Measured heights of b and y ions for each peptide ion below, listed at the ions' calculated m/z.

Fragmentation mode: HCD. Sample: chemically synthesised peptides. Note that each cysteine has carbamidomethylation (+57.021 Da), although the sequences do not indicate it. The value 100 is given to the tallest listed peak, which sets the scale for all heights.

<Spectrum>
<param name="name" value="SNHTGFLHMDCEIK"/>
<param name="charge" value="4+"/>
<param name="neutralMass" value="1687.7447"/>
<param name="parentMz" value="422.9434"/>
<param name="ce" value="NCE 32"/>
<MZ>147.113 202.082 260.197 339.141 389.239 447.714 466.702 496.564 497.210 523.244 534.578 549.270 570.748 625.289 644.279 650.763 664.297 675.813 757.363 795.338 932.396</MZ>
<abundance>100 5 84 16 11 12 68 18 18 40 14 30 27 17 12 7 39 20 13 78 44</abundance>
<ion>"y1" "b2" "y2" "b3" "y3" "b8 2+" "y7 2+" "y12 3+" "b5" "y8 2+" "y13 3+" "y4" "b10 2+" "y10 2+" "b6" "b11 2+" "y5" "y11 2+" "b7" "y6" "y7"</ion>
</Spectrum>

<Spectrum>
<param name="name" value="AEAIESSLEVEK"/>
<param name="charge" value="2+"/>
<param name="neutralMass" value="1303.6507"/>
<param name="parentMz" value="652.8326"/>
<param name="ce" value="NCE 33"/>
<MZ>147.113 201.087 272.124 276.155 375.224 385.208 504.266 517.274 617.350 704.383 791.415 920.457 1033.541 1104.578</MZ>
<abundance>7 100 86 11 19 6 14 1 8 15 48 75 24 25</abundance>
<ion>"y1" "b2" "b3" "y2" "y3" "b4" "y4" "y9 2+" "y5" "y6" "y7" "y8" "y9" "y10"</ion>
</Spectrum>

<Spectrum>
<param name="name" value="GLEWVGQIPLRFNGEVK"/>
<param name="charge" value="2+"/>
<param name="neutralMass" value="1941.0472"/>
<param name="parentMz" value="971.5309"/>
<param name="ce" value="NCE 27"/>
<MZ>147.113 171.113 246.181 300.155 486.235 585.303 679.383 728.917 821.957 883.467 886.478 1059.595 1172.679 1357.759 1456.827 1696.881</MZ>
<abundance>25 12 25 25 25 25 12 12 25 25 25 100 25 75 25 25</abundance>
<ion>"y1" "b2" "y2" "b3" "b4" "b5" "y12 2+" "y13 2+" "y14 2+" "b8" "y15 2+" "y9" "y10" "y12" "y13" "b15"</ion>
</Spectrum>

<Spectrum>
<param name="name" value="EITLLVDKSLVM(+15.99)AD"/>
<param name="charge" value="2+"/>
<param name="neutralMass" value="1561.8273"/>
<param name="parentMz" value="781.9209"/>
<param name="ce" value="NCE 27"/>
<MZ>134.045 205.082 243.134 344.182 352.117 451.186 457.266 500.290 553.792 556.832 564.270 570.350 606.366 651.302 660.858 669.418 679.884 715.402 779.397 784.445 894.424 912.540 993.492 999.572 1106.576 1112.656 1211.725 1219.660 1320.708 1358.760</MZ>
<abundance>6 26 40 61 100 24 64 3 2 3 4 45 6 6 2 19 9 4 16 6 62 3 95 13 59 24 31 16 21 5</abundance>
<ion>"y1" "y2" "b2" "b3" "y3" "y4" "b4" "b9 2+" "y10 2+" "b10 2+" "y5" "b5" "b11 2+" "y6" "y12 2+" "b6" "b12 2+" "b13 2+" "y7" "b7" "y8" "b8" "y9" "b9" "y10" "b10" "b11" "y11" "y12" "b12"</ion>
</Spectrum>

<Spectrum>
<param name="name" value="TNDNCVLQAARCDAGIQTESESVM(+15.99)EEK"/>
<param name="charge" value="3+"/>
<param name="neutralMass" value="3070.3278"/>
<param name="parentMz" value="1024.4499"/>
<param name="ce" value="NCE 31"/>
<MZ>147.113 216.098 276.155 331.125 405.198 445.168 552.233 605.198 651.302 702.311 704.267 738.334 759.825 795.343 817.351 823.854 867.376 944.425 945.409 954.408 992.933 1016.447 1028.452 1063.970 1083.451 1087.484 1127.999 1167.508 1184.499 1234.076 1312.557 1314.091 1371.112 1428.626 1482.663</MZ>
<abundance>10 26 12 18 11 23 39 17 15 16 14 41 10 3 11 20 23 13 4 59 25 18 30 28 39 17 30 6 100 20 41 14 5 10 10</abundance>
<ion>"y1" "b2" "y2" "b3" "y3" "b4" "y4" "b5" "y5" "b12 2+" "b6" "y6" "b13 2+" "b14 2+" "b7" "b15 2+" "y7" "b17 2+" "b8" "y8" "y17 2+" "b9" "y18 2+" "y19 2+" "y9" "b10" "y20 2+" "b21 2+" "y10" "y22 2+" "y11" "y23 2+" "y24 2+" "y25 2+" "y13"</ion>
</Spectrum>

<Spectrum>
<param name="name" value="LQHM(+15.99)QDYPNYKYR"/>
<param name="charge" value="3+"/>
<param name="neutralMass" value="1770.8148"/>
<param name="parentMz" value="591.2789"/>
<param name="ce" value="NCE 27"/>
<MZ>175.119 242.150 315.174 327.655 338.182 372.195 379.209 385.169 420.722 466.277 466.700 502.253 526.244 559.767 572.248 623.796 629.341 654.303 697.314 743.383 765.843 769.330 829.873 840.436 932.393 1003.500 1246.585</MZ>
<abundance>3 21 2 2 9 2 16 25 78 12 7 100 3 3 2 4 20 3 23 21 96 49 2 73 22 9 3</abundance>
<ion>"y1" "b2" "y4 2+" "b5 2+" "y2" "y5 2+" "b3" "b6 2+" "y6 2+" "y3" "b7 2+" "y7 2+" "b4" "y8 2+" "b9 2+" "y9 2+" "y4" "b5" "y10 2+" "y5" "y11 2+" "b6" "y12 2+" "y6" "b7" "y7" "y9"</ion>
</Spectrum>

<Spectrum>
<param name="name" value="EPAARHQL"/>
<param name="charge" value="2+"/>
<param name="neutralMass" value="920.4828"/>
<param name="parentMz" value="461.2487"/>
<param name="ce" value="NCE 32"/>
<MZ>132.102 260.160 395.701 396.727 397.219 525.278 553.320 624.358 662.337 695.395 790.395 792.448</MZ>
<abundance>10 14 100 48 29 7 20 39 14 90 22 10</abundance>
<ion>"y1" "y2" "b7 2+" "y7 2+" "y3" "b5" "y4" "y5" "b6" "y6" "b7" "y7"</ion>
</Spectrum>

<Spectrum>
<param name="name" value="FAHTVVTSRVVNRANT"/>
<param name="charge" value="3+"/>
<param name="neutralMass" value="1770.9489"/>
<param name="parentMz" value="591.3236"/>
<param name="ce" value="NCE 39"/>
<MZ>120.066 219.113 234.108 356.172 457.219 461.247 465.267 500.272 508.783 549.806 556.288 559.307 575.290 599.341 608.841 655.356 656.362 658.376 674.358 708.900 756.404 773.426 777.429 812.948 999.537 1098.605</MZ>
<abundance>5 5 3 21 5 2 1 2 5 4 3 9 7 6 22 4 3 80 12 100 3 11 16 4 7 1</abundance>
<ion>"y1" "b2" "y2" "b3" "b4" "y4" "y8 2+" "b9 2+" "y9 2+" "b10 2+" "b5" "y10 2+" "y5" "b11 2+" "y11 2+" "b6" "b12 2+" "y12 2+" "y6" "y13 2+" "b7" "y7" "y14 2+" "y15 2+" "b9" "b10"</ion>
</Spectrum>

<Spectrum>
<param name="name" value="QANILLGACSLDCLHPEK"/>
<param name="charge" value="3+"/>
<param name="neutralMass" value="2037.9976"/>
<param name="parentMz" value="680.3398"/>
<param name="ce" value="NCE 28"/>
<MZ>147.113 200.103 276.155 314.146 373.208 392.195 427.230 449.708 506.250 510.267 540.314 549.766 623.351 629.781 653.398 665.300 693.811 710.420 750.353 781.457 783.382 806.895 863.437 898.409 920.458 955.977 1011.493 1098.525 1258.555 1329.593 1386.614 1499.698</MZ>
<abundance>12 23 3 13 100 6 10 3 8 19 9 8 6 25 3 14 82 3 81 3 19 78 6 48 13 6 22 38 18 7 16 2</abundance>
<ion>"y1" "b2" "y2" "b3" "y3" "y6 2+" "b4" "y7 2+" "y8 2+" "y4" "b5" "y9 2+" "y5" "y10 2+" "b6" "y11 2+" "y12 2+" "b7" "y13 2+" "b8" "y6" "y14 2+" "y15 2+" "y7" "y16 2+" "y17 2+" "y8" "y9" "y10" "y11" "y12" "y13"</ion>
</Spectrum>